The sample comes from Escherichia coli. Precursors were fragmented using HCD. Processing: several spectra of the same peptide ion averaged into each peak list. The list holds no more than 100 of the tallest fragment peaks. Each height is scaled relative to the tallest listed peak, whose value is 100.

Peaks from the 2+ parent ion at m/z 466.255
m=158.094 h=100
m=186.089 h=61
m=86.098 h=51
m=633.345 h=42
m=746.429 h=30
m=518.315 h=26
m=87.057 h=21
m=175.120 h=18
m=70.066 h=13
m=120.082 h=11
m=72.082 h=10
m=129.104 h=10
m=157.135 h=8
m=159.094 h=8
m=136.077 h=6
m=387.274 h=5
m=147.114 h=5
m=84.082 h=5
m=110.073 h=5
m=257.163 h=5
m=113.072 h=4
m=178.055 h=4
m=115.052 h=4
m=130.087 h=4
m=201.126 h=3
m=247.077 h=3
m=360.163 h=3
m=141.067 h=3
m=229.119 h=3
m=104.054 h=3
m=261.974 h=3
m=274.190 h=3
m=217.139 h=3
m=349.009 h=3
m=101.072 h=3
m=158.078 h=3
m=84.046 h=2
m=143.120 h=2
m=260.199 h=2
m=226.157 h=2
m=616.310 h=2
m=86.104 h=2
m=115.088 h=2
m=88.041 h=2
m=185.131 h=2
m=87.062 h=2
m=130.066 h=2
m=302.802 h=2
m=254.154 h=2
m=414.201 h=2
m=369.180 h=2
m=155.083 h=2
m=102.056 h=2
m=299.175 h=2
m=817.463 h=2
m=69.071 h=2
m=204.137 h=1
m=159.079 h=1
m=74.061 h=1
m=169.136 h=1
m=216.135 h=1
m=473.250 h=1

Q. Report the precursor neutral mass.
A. It is 930.495 Da, since (m/z − 1.00728) × 2 gives that value.

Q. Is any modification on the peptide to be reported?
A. Yes. Reportable: carbamidomethylation on the N-terminus.

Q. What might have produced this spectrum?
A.
#1 [Carbamidomethyl]-GAIDMIVR | 0.99

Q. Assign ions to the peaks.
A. {"a2+": 158.094, "b2+": 186.089, "imm. L/I": 86.098, "y5+": 633.345, "y6+": 746.429, "y4+": 518.315, "a1+": 87.057, "y1+": 175.120, "imm. V": 72.082, "internal AI-CO": 157.135, "y3+": 387.274, "y2-NH3+": 257.163, "b1+": 115.052, "internal ID-CO": 201.126, "internal DM": 247.077, "internal IDM": 360.163, "internal ID": 229.119, "imm. M": 104.054, "y2+": 274.190, "imm. D": 88.041, "internal AI": 185.131, "b4+": 414.201, "b3+": 299.175, "y7+": 817.463, "internal IDMI": 473.250}